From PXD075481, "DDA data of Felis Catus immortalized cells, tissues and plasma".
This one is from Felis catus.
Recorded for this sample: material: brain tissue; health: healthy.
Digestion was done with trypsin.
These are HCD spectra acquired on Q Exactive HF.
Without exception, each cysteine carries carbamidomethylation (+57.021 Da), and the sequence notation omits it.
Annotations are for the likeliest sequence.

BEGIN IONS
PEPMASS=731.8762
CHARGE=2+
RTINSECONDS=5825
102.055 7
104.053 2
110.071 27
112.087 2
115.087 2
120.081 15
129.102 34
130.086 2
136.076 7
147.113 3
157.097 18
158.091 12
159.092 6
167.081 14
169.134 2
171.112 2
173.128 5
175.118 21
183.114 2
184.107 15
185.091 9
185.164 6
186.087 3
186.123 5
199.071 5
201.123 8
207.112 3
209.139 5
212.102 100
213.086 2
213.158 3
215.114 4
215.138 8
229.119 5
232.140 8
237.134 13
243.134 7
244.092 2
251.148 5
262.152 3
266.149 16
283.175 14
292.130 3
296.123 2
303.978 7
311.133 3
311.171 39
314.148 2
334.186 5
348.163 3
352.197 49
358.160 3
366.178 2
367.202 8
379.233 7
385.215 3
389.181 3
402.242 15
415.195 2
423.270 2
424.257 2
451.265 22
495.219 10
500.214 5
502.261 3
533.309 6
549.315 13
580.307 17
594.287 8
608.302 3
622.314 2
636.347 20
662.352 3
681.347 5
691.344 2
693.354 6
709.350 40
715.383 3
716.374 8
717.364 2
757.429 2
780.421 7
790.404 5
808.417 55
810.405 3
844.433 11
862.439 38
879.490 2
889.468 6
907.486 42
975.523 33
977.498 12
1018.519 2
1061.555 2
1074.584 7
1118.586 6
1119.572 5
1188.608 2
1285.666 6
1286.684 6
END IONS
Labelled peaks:
102.055	immonium E
104.053	immonium M
129.102	a2
130.086	y1-NH3
147.113	y1
157.097	b2
201.123	y2-NH3
533.309	y5
580.307	y11-H2O 2+
662.352	y6
757.429	y7-H2O
977.498	y9
Proposed peptide: GVESLSDIEMALAK
Estimated probability: 90%
Modifications: none
Formula: C62H107N15O23S
Error: -0.4 ppm
Protein match: Microtubule-associated protein (MAP4, A0ABI8AQJ9)
Location: 386-399
Protein's organism: Felis catus
Precursor neutral mass: 1461.738 Da
Probable co-eluting peptide: TLHVEEVVPNVIEPSFGLGR (3+, m/z 731.38): y1 175.118, b2 215.138, y2 232.140, b3 352.197, y4 402.242, b4 451.265, y5 549.315, y6 636.347, b6 709.350, b7 808.417, y8 862.439, b8 907.486, y9 975.523, b10 1118.586